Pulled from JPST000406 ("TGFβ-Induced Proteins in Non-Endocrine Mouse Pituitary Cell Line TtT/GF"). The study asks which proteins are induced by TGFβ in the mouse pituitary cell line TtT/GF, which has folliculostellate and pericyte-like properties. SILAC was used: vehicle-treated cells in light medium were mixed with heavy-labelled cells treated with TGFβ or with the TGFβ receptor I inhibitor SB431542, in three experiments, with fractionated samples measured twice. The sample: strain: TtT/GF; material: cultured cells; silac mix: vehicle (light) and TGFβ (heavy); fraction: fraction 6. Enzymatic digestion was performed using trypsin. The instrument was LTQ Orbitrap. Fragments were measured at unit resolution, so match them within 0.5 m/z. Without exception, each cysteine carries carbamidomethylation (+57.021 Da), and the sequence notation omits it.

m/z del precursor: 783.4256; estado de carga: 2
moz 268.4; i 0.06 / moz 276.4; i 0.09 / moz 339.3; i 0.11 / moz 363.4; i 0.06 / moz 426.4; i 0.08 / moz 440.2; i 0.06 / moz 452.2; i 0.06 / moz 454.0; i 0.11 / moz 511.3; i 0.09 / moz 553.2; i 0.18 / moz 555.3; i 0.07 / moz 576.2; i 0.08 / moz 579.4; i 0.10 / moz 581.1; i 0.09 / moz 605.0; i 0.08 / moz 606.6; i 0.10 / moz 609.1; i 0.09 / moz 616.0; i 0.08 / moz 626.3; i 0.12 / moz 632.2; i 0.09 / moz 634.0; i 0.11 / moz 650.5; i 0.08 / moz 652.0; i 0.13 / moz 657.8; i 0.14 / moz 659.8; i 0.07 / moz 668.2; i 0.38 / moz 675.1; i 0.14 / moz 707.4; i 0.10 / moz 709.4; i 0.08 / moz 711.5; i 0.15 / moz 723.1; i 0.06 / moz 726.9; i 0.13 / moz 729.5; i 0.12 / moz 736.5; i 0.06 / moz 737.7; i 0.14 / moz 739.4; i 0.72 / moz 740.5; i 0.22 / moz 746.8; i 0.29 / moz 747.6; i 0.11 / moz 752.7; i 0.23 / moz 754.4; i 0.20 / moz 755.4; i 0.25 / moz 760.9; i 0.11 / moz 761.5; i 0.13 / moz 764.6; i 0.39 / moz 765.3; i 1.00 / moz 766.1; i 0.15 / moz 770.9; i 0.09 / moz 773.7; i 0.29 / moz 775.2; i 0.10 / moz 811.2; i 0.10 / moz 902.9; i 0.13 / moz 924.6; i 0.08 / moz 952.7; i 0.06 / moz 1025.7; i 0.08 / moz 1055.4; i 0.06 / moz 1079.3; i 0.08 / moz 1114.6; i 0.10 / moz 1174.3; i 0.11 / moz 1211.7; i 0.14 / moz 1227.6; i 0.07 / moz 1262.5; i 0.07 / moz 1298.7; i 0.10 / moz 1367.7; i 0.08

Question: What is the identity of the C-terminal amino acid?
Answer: That is arginine (R).

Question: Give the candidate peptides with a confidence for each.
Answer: LAAVDATMNQVLASR[Label:13C(6)] (very high)

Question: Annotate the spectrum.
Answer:
| m/z | ion |
|---|---|
| 339.3 | y3 |
| 606.6 | y11 2+ |
| 726.9 | y14 2+ |
| 755.4 | b8-H2O |
| 924.6 | y8 |
| 1025.7 | y9 |
| 1114.6 | b11 |
| 1211.7 | y11 |
| 1227.6 | b12 |
| 1298.7 | b13 |
| 1367.7 | b14-H2O |

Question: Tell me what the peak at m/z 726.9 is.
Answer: That peak, m/z 726.9, is y14 2+: the last 14 residues (AAVDATMNQVLASR), charge 2+.

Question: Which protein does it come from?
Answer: Protein disulfide-isomerase A6 (Pdia6, Q3TML0), residues 222 to 236.